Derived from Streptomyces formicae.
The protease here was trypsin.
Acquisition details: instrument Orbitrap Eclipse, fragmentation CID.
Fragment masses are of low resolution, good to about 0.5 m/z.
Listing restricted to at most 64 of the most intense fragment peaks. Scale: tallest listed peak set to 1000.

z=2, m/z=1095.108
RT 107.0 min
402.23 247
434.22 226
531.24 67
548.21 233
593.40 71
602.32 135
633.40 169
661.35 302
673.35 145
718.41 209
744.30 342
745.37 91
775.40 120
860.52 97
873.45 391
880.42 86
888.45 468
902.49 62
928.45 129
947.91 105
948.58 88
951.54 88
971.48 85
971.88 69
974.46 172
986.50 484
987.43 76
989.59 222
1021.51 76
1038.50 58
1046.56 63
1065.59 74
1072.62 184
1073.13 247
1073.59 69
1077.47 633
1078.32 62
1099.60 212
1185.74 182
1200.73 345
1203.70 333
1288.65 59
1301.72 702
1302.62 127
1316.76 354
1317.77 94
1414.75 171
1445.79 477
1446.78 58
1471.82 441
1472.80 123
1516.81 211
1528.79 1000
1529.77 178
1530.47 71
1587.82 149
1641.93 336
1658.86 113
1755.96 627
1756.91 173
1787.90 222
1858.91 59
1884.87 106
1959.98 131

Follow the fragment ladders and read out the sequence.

Precursor record: m/z 1095.108 | charge 2+ | neutral mass 2188.201 Da.

Reading from the C-terminal end, the y series starts at water plus a proton (19.018):
y(n) 402.23: +383.21 = a gap of unknown composition
y(n) 602.32: +200.09 = a gap (could be A + E, or L/I + S, or T + V, in either order)
y(n) 673.35: +71.03 = A
y(n) 744.30: +70.95 = A
y(n) 873.45: +129.15 = E
y(n) 986.50: +113.05 = L/I
y(n) 1099.60: +113.10 = L/I
y(n) 1200.73: +101.13 = T
y(n) 1301.72: +100.99 = T
y(n) 1414.75: +113.03 = L/I
y(n) 1471.82: +57.07 = G
y(n) 1528.79: +56.97 = G
y(n) 1641.93: +113.14 = L/I
y(n) 1755.96: +114.03 = N
How far from the last y ion to MH+? 433.25 = E with the terminal +304.21

b ions, from the N-terminus, starting at a proton (1.007):
b1 434.22: +433.21 = E with the terminal +304.21
b2 548.21: +113.99 = N
b3 661.35: +113.14 = L/I
b4 718.41: +57.06 = G
b5 775.40: +56.99 = G
b6 888.45: +113.05 = L/I
b7 989.59: +101.14 = T
b9 1203.70: +214.11 = a gap (could be D + V, or L/I + T, in either order)
b10 1316.76: +113.06 = L/I
b11 1445.79: +129.03 = E
b12 1516.81: +71.02 = A
b13 1587.82: +71.01 = A
b14 1658.86: +71.04 = A
b15 1787.90: +129.04 = E
b16 1858.91: +71.01 = A
Delta (MH+ - H2O - last b): 312.29 = perhaps R + R

What the steps support is [+304.2071]-ENLGGLTTLLEAAAEA<gap 312.29>; they leave the rest open. L = Leu or Ile.

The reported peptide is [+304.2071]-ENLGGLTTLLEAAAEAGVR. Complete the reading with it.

312.29 Da is GVR, whose residues add up to 312.191.
Whole peptide: calculated 2188.202 Da, measured 2188.201.

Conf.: 0.99
Ion assignments: y16 1528.79 | y13 1301.72 | y18 1755.96 | y10 986.50 | b11 1445.79 | b6 888.45 | y15 1471.82 | y9 873.45 | b10 1316.76 | y12 1200.73 | y8 744.30 | y17 1641.93 | b9 1203.70 | b3 661.35 | y4 402.23 | b2 548.21 | b1 434.22 | b15 1787.90 | b7 989.59 | y11 1099.60 | b12 1516.81 | b4 718.41 | b8-H2O 1072.62 | b9-H2O 1185.74 | y16 13C 1529.77 | y18 13C 1756.91 | y14 1414.75 | a3 633.40 | b13 1587.82 | y7 673.35 | y6 602.32 | y13 13C 1302.62 | y15 13C 1472.80 | b5 775.40 | b14 1658.86 | a6 860.52 | b10 13C 1317.77 | y8 13C 745.37 | b7-H2O 971.48 | y10 13C 987.43 | b16 1858.91 | a10 1288.65 | b11 13C 1446.78